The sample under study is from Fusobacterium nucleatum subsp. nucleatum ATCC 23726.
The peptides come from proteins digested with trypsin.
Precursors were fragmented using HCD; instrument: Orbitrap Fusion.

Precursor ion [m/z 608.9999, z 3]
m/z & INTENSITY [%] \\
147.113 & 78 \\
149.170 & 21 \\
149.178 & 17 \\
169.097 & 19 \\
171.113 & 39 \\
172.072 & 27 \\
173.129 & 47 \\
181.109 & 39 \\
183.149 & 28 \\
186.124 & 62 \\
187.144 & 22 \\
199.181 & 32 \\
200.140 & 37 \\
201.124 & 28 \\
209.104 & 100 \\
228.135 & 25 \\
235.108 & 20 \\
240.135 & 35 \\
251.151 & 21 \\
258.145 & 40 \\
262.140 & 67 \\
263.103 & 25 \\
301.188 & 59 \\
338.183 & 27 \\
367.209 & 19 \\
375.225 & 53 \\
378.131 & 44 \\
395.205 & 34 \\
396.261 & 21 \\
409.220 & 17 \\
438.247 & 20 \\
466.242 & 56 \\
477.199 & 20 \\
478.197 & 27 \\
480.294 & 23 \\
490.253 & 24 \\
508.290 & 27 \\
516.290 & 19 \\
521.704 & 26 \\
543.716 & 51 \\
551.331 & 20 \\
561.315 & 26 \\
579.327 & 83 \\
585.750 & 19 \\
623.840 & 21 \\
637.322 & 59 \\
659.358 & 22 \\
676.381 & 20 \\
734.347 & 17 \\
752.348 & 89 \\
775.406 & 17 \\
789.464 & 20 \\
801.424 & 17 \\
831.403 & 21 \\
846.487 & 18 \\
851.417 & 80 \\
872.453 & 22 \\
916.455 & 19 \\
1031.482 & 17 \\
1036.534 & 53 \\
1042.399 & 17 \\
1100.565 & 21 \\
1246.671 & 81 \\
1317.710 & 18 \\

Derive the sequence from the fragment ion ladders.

Neutral precursor mass: 1823.978 Da, from m/z 608.9999 at charge 3+.

y series, reading in from the C-terminus, initial value water plus a proton (19.018):
y1 147.113: +128.095 = K
y2 262.140: +115.027 = D
y3 375.225: +113.085 = L/I
y4 490.253: +115.028 = D
y5 637.322: +147.069 = F
y6 752.348: +115.026 = D
y7 851.417: +99.069 = V
y9 1036.534: +185.117 = a gap, perhaps G + K
y11 1246.671: +210.137 = a gap, perhaps L/I + P
y12 1317.710: +71.039 = A
From the final y ion to the full peptide (MH+): 507.28 = residues left unassigned

With a proton (1.007) as the starting point, the b ladder from the N-terminus reads:
b2 171.113: +170.106 = a gap, perhaps A + V, or G + L/I
b3 258.145: +87.032 = S
b5 508.290: +250.145 = a gap, perhaps H + L/I
b6 579.327: +71.037 = A
b7 676.381: +97.054 = P
b8 789.464: +113.083 = L/I
b9 846.487: +57.023 = G

Given the precursor mass, the b ion at 846.487 and the y ion at 851.417 break bonds that are 128.09 apart: K

From these steps alone: <gap 170.106>S<gap 250.145>APLGKVDFDLDK. Each L may be isoleucine.

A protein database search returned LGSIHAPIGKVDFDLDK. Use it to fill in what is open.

Gap 170.106 -> LG (170.106)
Gap 250.145 -> IH (250.143)
Whole peptide: calculated 1823.978 Da, measured 1823.978.

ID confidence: 0.99
Assignments:
209.104 → int(HA)
752.348 → y6
579.327 → b6
1246.671 → y11
851.417 → y7
147.113 → y1
262.140 → y2
186.124 → int(GK)
637.322 → y5
1036.534 → y9
375.225 → y3
173.129 → int(SI-CO)
378.131 → int(DFD)
258.145 → b3
181.109 → int(HA-CO)
171.113 → b2
240.135 → b3-H2O
395.205 → int(GSIH)
201.124 → int(SI)
338.183 → int(SIH)
508.290 → b5
561.315 → b6-H2O
263.103 → int(DF)
490.253 → y4
480.294 → a5
659.358 → y12(2+)
396.261 → int(PIGK)
623.840 → y11(2+)
251.151 → int(IH)
477.199 → int(VDFD)
789.464 → b8
676.381 → b7
235.108 → int(DF-CO)
551.331 → a6
169.097 → int(AP)
1317.710 → y12
846.487 → b9
409.220 → int(SIHA)